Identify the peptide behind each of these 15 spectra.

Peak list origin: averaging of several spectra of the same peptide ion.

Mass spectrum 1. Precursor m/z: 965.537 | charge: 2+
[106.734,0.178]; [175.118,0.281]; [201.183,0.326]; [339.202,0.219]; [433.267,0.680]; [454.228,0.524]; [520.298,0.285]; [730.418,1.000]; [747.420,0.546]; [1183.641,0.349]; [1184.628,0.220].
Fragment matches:
- 175.118: y(1) +R
- 730.418: y(7)
- 1183.641: y(11)
- 433.267: b(1) +[iTRAQ8plex]-Q
- 520.298: b(2) +S
- 747.420: b(4) +LN
- 339.202: internal-PLQ
- 454.228: internal-PLQD
- 1184.628: y(11) 13C
Possible identities: {"[iTRAQ8plex]-QSLNPLQDVAANISR": "90%"}

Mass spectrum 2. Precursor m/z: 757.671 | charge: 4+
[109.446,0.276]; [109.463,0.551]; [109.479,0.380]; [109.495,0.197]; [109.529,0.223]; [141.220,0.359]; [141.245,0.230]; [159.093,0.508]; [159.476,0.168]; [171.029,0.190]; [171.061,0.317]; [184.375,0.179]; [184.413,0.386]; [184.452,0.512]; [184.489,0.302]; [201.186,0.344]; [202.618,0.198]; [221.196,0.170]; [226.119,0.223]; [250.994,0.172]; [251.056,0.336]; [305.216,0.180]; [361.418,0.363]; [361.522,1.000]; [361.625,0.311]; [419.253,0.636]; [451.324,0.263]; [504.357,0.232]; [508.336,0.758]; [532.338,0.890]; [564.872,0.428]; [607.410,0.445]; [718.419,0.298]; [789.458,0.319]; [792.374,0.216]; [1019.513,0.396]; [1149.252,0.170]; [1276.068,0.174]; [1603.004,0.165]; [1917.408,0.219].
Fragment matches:
- 451.324: y(1) +K[iTRAQ8plex]
- 508.336: y(2) +G
- 607.410: y(3) +V
- 419.253: b(1) +[iTRAQ8plex]-N
- 532.338: b(2) +I
- 718.419: b(3) +W
- 789.458: b(4) +A
- 1019.513: b(6) +N[Deamidated]D
- 159.093: immonium W
- 305.216: intact tag
Possible identities: {"[iTRAQ8plex]-NIWAN[Deamidated]DFAASLSTLQALEGIVGK[iTRAQ8plex]": "85%", "anything else": "15%"}

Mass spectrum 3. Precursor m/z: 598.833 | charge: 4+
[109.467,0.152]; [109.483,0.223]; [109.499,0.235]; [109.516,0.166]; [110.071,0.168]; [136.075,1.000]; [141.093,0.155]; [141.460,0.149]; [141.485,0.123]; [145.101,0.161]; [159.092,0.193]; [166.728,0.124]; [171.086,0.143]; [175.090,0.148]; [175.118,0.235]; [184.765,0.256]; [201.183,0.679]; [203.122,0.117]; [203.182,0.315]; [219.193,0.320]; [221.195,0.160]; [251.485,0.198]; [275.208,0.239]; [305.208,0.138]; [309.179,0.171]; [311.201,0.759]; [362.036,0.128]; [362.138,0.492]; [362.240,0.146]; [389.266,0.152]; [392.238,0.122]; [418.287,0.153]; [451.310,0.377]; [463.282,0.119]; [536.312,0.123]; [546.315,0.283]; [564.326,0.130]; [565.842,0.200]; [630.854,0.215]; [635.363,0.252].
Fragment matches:
- 175.118: y(1) +R
- 389.266: y(4)^2 +VAK[iTRAQ8plex]
- 392.238: b(1) +[iTRAQ8plex]-S
- 463.282: b(2) +A
- 564.326: b(3) +T
- 635.363: b(4) +A
- 565.842: y(8)-NH3^2
- 546.315: b(3)-H2O
- 136.075: immonium Y
- 305.208: intact tag
Possible identities: {"[iTRAQ8plex]-SATAASSYAMALADVAK[iTRAQ8plex]R": "90%"}

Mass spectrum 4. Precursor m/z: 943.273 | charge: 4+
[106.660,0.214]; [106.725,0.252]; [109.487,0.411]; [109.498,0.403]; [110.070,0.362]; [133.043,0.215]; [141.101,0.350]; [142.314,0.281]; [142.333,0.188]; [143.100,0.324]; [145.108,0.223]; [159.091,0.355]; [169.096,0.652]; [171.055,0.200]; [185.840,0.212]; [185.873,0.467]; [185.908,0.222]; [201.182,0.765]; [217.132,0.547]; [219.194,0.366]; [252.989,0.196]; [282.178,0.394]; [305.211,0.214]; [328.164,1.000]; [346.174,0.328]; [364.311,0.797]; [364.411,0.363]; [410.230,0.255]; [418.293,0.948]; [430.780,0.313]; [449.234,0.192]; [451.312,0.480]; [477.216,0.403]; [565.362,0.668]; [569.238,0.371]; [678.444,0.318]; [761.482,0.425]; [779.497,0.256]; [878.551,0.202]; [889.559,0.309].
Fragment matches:
- 451.312: y(1) +K[iTRAQ8plex]
- 889.559: y(5)
- 418.293: b(1) +[iTRAQ8plex]-L
- 565.362: b(2) +F
- 678.444: b(3) +L
- 779.497: b(4) +T
- 878.551: b(5) +V
- 761.482: b(4)-H2O
- 282.178: internal-PAI
- 328.164: internal-VNN
- 346.174: internal-PFT
- 410.230: internal-PAIQ
- 477.216: internal-PNAGH
- 110.070: immonium H
- 133.043: immonium C(cam)
- 159.091: immonium W
- 305.211: intact tag
Possible identities: {"[iTRAQ8plex]-LFLTVVNNC[Carbamidomethyl]PFTVWPAIQPNAGHPVLEK[iTRAQ8plex]": "90%"}

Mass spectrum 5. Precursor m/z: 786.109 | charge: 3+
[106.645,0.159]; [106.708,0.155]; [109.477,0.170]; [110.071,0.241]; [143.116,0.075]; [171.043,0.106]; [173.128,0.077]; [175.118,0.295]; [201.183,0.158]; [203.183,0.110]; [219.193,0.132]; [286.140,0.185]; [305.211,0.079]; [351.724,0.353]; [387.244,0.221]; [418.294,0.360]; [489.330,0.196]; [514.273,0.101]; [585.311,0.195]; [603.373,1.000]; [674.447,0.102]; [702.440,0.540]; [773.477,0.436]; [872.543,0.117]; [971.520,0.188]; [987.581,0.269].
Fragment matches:
- 175.118: y(1) +R
- 514.273: y(4) +TTH
- 585.311: y(5) +A
- 971.520: y(9)
- 418.294: b(1) +[iTRAQ8plex]-L
- 489.330: b(2) +A
- 603.373: b(3) +N
- 702.440: b(4) +V
- 773.477: b(5) +A
- 872.543: b(6) +V
- 987.581: b(7) +D
- 674.447: a(4)
- 286.140: internal-AVD
- 110.071: immonium H
- 305.211: intact tag
Possible identities: {"[iTRAQ8plex]-LANVAVDAVIDSVSIATTHR": "99%"}

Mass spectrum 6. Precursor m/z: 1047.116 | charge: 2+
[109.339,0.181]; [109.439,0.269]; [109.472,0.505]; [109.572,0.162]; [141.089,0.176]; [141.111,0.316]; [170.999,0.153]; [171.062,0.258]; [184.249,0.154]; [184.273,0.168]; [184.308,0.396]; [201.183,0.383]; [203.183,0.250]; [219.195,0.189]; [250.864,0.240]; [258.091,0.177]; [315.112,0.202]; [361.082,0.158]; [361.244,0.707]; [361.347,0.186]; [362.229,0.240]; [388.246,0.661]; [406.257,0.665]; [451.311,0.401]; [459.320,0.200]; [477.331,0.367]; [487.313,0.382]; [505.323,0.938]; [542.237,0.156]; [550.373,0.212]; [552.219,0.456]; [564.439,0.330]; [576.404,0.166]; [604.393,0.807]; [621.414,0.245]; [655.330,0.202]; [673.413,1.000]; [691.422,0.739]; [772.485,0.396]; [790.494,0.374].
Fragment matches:
- 451.311: y(1) +K[iTRAQ8plex]
- 550.373: y(2) +V
- 621.414: y(3) +A
- 406.257: b(1) +[iTRAQ8plex]-T
- 505.323: b(2) +V
- 604.393: b(3) +V
- 691.422: b(4) +S
- 790.494: b(5) +V
- 487.313: b(2)-H2O
- 673.413: b(4)-H2O
- 772.485: b(5)-H2O
- 477.331: a(2)
- 576.404: a(3)
- 258.091: internal-PC[Carbamidomethyl]
- 315.112: internal-PC[Carbamidomethyl]G
Possible identities: {"[iTRAQ8plex]-TVVSVPC[Carbamidomethyl]GPSALAVK[iTRAQ8plex]": "99%"}

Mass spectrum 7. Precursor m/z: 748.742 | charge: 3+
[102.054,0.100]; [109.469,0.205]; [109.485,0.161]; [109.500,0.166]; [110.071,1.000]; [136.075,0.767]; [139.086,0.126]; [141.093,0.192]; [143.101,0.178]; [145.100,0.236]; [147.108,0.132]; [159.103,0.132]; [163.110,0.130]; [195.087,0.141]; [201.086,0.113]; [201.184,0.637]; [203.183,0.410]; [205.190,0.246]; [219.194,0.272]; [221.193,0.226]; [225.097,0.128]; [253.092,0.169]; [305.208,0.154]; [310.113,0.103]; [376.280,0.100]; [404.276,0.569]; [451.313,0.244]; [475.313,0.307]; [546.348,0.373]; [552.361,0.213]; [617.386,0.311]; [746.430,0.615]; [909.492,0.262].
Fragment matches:
- 451.313: y(1) +K[iTRAQ8plex]
- 552.361: y(2) +T
- 404.276: b(1) +[iTRAQ8plex]-V
- 475.313: b(2) +A
- 546.348: b(3) +A
- 617.386: b(4) +A
- 746.430: b(5) +E
- 909.492: b(6) +Y
- 376.280: a(1)
- 195.087: internal-HG
- 201.086: internal-AE
- 225.097: internal-DH-CO
- 253.092: internal-DH
- 310.113: internal-DHG
- 102.054: immonium E
- 110.071: immonium H
- 136.075: immonium Y
- 305.208: intact tag
Possible identities: {"[iTRAQ8plex]-VAAAEYIVDHGFDTK[iTRAQ8plex]": "99%"}

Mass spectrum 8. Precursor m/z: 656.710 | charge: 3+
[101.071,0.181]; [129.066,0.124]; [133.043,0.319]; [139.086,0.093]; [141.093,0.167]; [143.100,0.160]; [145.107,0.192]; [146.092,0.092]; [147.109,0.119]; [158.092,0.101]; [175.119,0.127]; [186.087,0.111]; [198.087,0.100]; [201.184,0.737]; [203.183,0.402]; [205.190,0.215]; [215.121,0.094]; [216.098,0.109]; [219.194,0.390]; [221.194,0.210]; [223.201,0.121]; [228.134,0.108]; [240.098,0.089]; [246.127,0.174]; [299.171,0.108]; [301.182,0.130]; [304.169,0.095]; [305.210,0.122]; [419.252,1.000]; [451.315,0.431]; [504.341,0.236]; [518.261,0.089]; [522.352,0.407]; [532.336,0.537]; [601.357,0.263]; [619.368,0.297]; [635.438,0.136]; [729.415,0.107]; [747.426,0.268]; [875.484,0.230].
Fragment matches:
- 451.315: y(1) +K[iTRAQ8plex]
- 522.352: y(2) +A
- 635.438: y(3) +L
- 419.252: b(1) +[iTRAQ8plex]-N
- 532.336: b(2) +L
- 619.368: b(3) +S
- 747.426: b(4) +Q
- 875.484: b(5) +Q
- 601.357: b(3)-H2O
- 729.415: b(4)-H2O
- 504.341: a(2)
- 158.092: internal-NA-CO
- 186.087: internal-NA
- 198.087: internal-SQ-H2O
- 216.098: internal-SQ
- 228.134: internal-LN
- 299.171: internal-LNA
- 101.071: immonium Q
- 133.043: immonium C(cam)
- 305.210: intact tag
Possible identities: {"[iTRAQ8plex]-NLSQQC[Carbamidomethyl]LNALAK[iTRAQ8plex]": "99%"}

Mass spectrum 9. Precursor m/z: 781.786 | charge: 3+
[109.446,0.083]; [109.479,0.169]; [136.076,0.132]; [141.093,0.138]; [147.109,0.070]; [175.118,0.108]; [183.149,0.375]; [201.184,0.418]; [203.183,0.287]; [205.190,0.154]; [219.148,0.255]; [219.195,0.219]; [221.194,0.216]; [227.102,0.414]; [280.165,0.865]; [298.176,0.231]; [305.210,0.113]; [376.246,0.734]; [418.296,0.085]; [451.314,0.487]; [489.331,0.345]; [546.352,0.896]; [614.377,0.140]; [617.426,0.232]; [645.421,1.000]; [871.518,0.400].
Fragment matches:
- 451.314: y(1) +K[iTRAQ8plex]
- 614.377: y(2) +Y
- 376.246: b(1) +[iTRAQ8plex]-A
- 489.331: b(2) +I
- 546.352: b(3) +G
- 645.421: b(4) +V
- 871.518: b(6) +PE
- 617.426: a(4)
- 227.102: internal-PE
- 280.165: internal-PLS-H2O
- 298.176: internal-PLS
- 136.076: immonium Y
- 305.210: intact tag
Possible identities: {"[iTRAQ8plex]-AIGVPEPLSVFVDTYK[iTRAQ8plex]": "90%"}

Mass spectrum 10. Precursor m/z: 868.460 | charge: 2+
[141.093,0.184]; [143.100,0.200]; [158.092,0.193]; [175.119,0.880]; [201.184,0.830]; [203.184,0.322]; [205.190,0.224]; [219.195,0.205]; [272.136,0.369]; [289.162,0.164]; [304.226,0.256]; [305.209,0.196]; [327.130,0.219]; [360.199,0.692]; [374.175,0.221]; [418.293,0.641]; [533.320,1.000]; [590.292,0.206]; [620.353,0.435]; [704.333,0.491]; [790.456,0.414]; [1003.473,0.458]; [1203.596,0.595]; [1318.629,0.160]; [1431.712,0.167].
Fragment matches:
- 175.119: y(1) +R
- 289.162: y(2) +N
- 360.199: y(3) +A
- 590.292: y(5) +TE
- 704.333: y(6) +N
- 1003.473: y(9) +GLE
- 1203.596: y(11) +SI
- 1318.629: y(12) +D
- 418.293: b(1) +[iTRAQ8plex]-L
- 533.320: b(2) +D
- 620.353: b(3) +S
- 790.456: b(5) +IG
- 158.092: y(1)-NH3
- 272.136: y(2)-NH3
- 305.209: intact tag
Possible identities: {"[iTRAQ8plex]-LDSIGLENTEANR": "99%"}

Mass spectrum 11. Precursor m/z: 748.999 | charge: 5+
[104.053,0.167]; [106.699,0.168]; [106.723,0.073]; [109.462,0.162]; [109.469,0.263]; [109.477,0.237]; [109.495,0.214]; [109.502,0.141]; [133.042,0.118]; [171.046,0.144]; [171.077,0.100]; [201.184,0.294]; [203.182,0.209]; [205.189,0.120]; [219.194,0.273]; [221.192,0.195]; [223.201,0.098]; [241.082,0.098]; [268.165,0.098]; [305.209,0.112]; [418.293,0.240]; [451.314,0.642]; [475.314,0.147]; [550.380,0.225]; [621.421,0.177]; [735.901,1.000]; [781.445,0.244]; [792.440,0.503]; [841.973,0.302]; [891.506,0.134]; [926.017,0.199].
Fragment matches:
- 451.314: y(1) +K[iTRAQ8plex]
- 550.380: y(2) +V
- 621.421: y(3) +A
- 781.445: y(4) +C[Carbamidomethyl]
- 418.293: b(1) +[iTRAQ8plex]-L
- 475.314: b(2) +G
- 735.901: b(8)^2
- 792.440: b(9)^2 +I
- 841.973: b(10)^2 +V
- 891.506: b(11)^2 +V
- 926.017: b(12)-H2O^2
- 104.053: immonium M
- 133.042: immonium C(cam)
- 305.209: intact tag
Possible identities: {"[iTRAQ8plex]-LGFDEGK[iTRAQ8plex]DIVVSVMSSMGEEQIC[Carbamidomethyl]AVK[iTRAQ8plex]": "90%"}

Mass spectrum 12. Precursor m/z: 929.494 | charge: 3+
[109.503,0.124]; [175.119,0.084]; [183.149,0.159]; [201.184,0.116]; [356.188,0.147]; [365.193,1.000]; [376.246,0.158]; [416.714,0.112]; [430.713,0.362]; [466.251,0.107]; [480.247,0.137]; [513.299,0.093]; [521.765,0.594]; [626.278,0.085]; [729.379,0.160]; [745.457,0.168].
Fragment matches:
- 175.119: y(1) +R
- 745.457: y(7)
- 466.251: y(9)^2 +AD
- 376.246: b(1) +[iTRAQ8plex]-A
- 513.299: b(2) +H
- 729.379: b(4) +TD
- 365.193: b(4)^2
- 430.713: b(5)^2 +M
- 480.247: b(6)^2 +V
- 356.188: b(4)-H2O^2
- 521.765: b(7)-H2O^2
- 626.278: internal-PIDNAD
Possible identities: {"[iTRAQ8plex]-AHTDMVTAIATPIDNADIIVSASR": "90%"}

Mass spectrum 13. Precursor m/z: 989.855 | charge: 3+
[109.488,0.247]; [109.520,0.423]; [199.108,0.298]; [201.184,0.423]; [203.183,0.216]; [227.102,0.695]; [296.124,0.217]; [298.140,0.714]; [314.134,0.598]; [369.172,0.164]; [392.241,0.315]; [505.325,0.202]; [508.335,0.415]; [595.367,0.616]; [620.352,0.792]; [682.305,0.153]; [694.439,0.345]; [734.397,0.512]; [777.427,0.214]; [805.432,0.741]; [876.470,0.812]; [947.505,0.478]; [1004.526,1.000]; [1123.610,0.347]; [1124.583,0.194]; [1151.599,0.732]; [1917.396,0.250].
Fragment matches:
- 508.335: y(2) +GK[iTRAQ8plex]
- 595.367: y(3) +S
- 694.439: y(4) +V
- 392.241: b(1) +[iTRAQ8plex]-S
- 505.325: b(2) +I
- 620.352: b(3) +D
- 734.397: b(5) +GG
- 805.432: b(6) +A
- 876.470: b(7) +A
- 947.505: b(8) +A
- 1004.526: b(9) +G
- 1151.599: b(10) +F
- 777.427: a(6)
- 1123.610: a(10)
- 199.108: internal-PE-CO
- 227.102: internal-PE
- 296.124: internal-PES-H2O
- 298.140: internal-PEA
- 314.134: internal-PES
- 369.172: internal-PEAA
Possible identities: {"[iTRAQ8plex]-SIDGGAAAGFPESPEAAAEAGLVSGK[iTRAQ8plex]": "90%"}

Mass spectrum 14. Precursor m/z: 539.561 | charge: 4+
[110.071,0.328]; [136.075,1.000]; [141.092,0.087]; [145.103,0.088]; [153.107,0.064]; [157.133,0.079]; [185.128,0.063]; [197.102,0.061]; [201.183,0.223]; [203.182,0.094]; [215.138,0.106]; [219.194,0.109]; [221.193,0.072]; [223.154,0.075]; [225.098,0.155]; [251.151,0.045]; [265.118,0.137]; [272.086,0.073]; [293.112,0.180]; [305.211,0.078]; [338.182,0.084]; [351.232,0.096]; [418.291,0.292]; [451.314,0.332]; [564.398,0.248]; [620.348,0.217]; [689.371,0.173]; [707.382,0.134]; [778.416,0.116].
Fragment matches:
- 451.314: y(1) +K[iTRAQ8plex]
- 564.398: y(2) +I
- 351.232: y(3)^2 +H
- 418.291: b(1) +[iTRAQ8plex]-L
- 620.348: b(3) +SD
- 707.382: b(4) +S
- 778.416: b(5) +A
- 689.371: b(4)-H2O
- 157.133: internal-IA-CO
- 185.128: internal-IA
- 197.102: internal-SH-CO
- 223.154: internal-HI-CO
- 225.098: internal-SH
- 251.151: internal-HI
- 265.118: internal-YE-CO
- 293.112: internal-YE
- 338.182: internal-LSH
- 110.071: immonium H
- 136.075: immonium Y
- 305.211: intact tag
Possible identities: {"[iTRAQ8plex]-LSDSAYEIALSHIK[iTRAQ8plex]": "99%"}

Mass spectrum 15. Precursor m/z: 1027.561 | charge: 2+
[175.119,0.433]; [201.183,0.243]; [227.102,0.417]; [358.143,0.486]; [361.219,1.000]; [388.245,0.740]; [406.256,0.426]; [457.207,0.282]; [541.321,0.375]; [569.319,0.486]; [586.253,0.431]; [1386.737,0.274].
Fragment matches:
- 175.119: y(1) +R
- 361.219: y(3) +SV
- 1386.737: y(12)
- 406.256: b(1) +[iTRAQ8plex]-T
- 569.319: b(2) +Y
- 541.321: a(2)
- 227.102: internal-PE
- 358.143: internal-PEM
- 457.207: internal-VPEM
- 586.253: internal-PEMVE
Possible identities: {"[iTRAQ8plex]-TYVPEMVEVLIDSVR": "90%"}

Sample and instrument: Sample origin: Arabidopsis thaliana. Method used for fragmentation: HCD.